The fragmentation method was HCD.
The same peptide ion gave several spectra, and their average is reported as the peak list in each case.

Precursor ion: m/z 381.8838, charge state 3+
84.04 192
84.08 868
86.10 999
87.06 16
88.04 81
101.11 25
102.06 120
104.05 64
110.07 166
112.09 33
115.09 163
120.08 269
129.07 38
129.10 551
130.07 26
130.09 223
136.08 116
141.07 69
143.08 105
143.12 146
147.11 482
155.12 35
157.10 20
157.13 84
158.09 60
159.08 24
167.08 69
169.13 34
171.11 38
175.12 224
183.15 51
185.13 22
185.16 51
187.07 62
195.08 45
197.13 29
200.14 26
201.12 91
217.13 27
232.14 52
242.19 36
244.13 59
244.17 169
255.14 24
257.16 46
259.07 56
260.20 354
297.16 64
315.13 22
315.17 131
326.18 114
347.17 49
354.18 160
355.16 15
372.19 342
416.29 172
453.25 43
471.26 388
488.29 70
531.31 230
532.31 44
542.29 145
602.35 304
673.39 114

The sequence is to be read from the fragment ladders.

Neutral precursor mass: 1142.630 Da, from m/z 381.8838 at charge 3+.

From a start of water plus a proton (19.018), the y ions read from the C-terminal end:
y1 147.11: +128.09 = K
y2 260.20: +113.09 = L/I
y(n) 416.29: +156.09 = a gap that could be R, or G + V
y(n) 531.31: +115.02 = D
y(n) 602.35: +71.04 = A
y(n) 673.39: +71.04 = A
Beyond the last y ion, up to the whole peptide (MH+): 470.25 = residues left unassigned

b ladder as read from the N-terminus, with a proton (1.007) as the base:
b2 200.14: +199.13 = a gap that could be A + K
b3 257.16: +57.02 = G
b4 372.19: +115.03 = tentatively D
b5 471.26: +99.07 = V
b6 542.29: +71.03 = A

Result: (199.13 Da)G(115.03 Da)VAAD(156.09 Da)LK, incomplete where a mass is shown. L = Leu or Ile.

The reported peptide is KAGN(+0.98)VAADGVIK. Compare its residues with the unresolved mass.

Gap 199.13 -> KA (199.132)
Gap 115.03 -> N(+0.98) (115.027)
Gap 156.09 -> GV (156.090)
Its calculated mass is 1142.630 Da, and the precursor gives 1142.630.

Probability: 0.99
Interpreted peaks: immonium K-NH3 at 84.08 | immonium L/I at 86.10 | immonium D at 88.04 | a1 at 101.11 | internal AA-CO at 115.09 | b3-H2O++ at 120.08 | internal AG at 129.07 | y1-H2O at 129.10 | y1-NH3 at 130.09 | internal AA at 143.08 | internal VA-CO at 143.12 | y1 at 147.11 | internal GV at 157.10 | internal AD-CO at 159.08 | internal VA at 171.11 | internal AD at 187.07 | b2 at 200.14 | y2-H2O at 242.19 | b3 at 257.16 | y2 at 260.20 | internal AADG at 315.13 | b4-H2O at 354.18 | b4-NH3 at 355.16 | b4 at 372.19 | y4 at 416.29 | b5-H2O at 453.25 | b5 at 471.26 | y5 at 531.31 | y5 isotope at 532.31 | b6 at 542.29 | y6 at 602.35 | y7 at 673.39